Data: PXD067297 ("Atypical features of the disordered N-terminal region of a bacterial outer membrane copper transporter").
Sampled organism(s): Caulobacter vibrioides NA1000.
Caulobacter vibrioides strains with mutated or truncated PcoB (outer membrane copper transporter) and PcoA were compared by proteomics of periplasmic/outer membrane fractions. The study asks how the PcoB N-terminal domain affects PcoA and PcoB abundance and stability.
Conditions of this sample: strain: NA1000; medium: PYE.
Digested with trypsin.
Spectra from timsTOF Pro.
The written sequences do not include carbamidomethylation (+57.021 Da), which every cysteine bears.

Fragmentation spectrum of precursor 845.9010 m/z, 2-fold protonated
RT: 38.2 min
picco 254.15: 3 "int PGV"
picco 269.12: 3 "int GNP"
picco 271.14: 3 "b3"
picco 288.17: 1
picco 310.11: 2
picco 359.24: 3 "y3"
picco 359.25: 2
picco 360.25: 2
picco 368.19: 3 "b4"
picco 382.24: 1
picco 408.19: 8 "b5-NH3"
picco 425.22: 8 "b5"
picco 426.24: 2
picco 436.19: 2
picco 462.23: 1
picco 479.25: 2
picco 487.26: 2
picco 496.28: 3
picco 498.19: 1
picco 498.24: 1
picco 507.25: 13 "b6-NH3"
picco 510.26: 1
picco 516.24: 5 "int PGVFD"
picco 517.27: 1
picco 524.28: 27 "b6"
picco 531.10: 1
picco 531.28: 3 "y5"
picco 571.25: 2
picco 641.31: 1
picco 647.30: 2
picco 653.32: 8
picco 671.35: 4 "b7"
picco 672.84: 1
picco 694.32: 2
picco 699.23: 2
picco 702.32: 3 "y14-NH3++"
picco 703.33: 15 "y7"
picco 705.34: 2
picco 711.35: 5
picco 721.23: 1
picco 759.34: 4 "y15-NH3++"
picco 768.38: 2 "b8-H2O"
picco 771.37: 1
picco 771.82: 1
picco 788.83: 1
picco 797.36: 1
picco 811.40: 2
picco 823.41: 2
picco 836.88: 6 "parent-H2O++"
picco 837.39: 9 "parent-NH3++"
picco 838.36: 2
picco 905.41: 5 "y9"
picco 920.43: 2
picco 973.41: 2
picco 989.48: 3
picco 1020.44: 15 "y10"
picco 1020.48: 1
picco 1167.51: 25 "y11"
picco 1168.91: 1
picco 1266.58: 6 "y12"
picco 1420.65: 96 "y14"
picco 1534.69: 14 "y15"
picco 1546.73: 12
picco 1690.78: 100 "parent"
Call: VGNPGVFDMAGDGDALR - secure, 99%
PTMs: none; Chemical formula: C71H111N21O25S; Error: +5.5 ppm; Explained intensity: 82%; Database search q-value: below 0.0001; Protein: Polysaccharide secretin protein hfsD (hfsD, A0A0H3C9A5); Protein positions: 139-155; Protein's organism: Caulobacter vibrioides; Stretches of unproven order: V1-G2, M9-A10, G11-D12, G13-D14, A15-R17